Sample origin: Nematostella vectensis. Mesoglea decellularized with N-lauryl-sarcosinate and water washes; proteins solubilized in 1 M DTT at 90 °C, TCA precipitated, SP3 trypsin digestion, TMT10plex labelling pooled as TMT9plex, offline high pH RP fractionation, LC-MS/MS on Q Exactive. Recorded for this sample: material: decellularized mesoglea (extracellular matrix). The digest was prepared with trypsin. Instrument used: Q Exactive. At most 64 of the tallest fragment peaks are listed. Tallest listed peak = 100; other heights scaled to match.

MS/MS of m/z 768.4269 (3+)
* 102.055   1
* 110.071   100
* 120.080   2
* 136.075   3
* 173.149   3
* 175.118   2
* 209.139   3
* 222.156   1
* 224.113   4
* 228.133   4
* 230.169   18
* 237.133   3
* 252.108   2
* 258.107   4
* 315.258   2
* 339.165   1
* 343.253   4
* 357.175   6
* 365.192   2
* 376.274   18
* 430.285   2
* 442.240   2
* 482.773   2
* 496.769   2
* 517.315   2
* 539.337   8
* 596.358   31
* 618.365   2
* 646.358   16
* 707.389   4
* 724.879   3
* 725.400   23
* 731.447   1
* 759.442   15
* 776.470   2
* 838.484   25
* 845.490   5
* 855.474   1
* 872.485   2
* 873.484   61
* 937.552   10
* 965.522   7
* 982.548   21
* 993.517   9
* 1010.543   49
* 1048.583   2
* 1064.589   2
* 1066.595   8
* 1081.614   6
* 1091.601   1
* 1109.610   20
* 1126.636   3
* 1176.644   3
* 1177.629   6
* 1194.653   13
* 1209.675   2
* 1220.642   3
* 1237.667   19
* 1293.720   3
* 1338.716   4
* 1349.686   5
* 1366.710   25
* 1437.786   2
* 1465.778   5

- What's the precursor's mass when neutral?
  With 1.00728 as the proton mass, (m/z − 1.00728) × 3 = 2302.259 Da.

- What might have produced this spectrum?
  (tmt)-LSSELNHVQEVLEGYK(tmt)
Chance of being right: 0.99

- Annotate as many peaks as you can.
  * 376.27 = y1
* 539.34 = y2
* 596.36 = y3
* 725.40 = y4
* 838.48 = y5
* 937.55 = y6
* 1066.60 = y7
* 1194.65 = y8
* 1293.72 = y9
* 343.25 = b1
* 430.29 = b2
* 517.32 = b3
* 646.36 = b4
* 759.44 = b5
* 873.48 = b6
* 1010.54 = b7
* 1109.61 = b8
* 1237.67 = b9
* 1366.71 = b10
* 1465.78 = b11
* 707.39 = y4-H2O
* 1048.58 = y7-H2O
* 1176.64 = y8-H2O
* 1177.63 = y8-NH3
* 855.47 = b6-H2O
* 993.52 = b7-NH3
* 496.77 = b7-H2O++
* 1091.60 = b8-H2O
* 1220.64 = b9-NH3
* 1349.69 = b10-NH3
* 724.88 = b11-NH3++
* 315.26 = a1
* 618.37 = a4
* 731.45 = a5
* 845.49 = a6
* 982.55 = a7
* 1081.61 = a8
* 1209.68 = a9
* 1338.72 = a10
* 1437.79 = a11
* 209.14 = HV-CO internal
* 224.11 = NH-CO internal
* 228.13 = LN internal
* 237.13 = HV internal
* 252.11 = NH internal
* 258.11 = QE internal
* 339.17 = ELN-H2O internal
* 357.18 = ELN internal
* 365.19 = LNH internal
* 102.06 = imm(E)
* 110.07 = imm(H)
* 136.08 = imm(Y)
* 230.17 = whole tag

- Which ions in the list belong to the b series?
  b1, b2, b3, b4, b5, b6, b7, b8, b9, b10 and b11.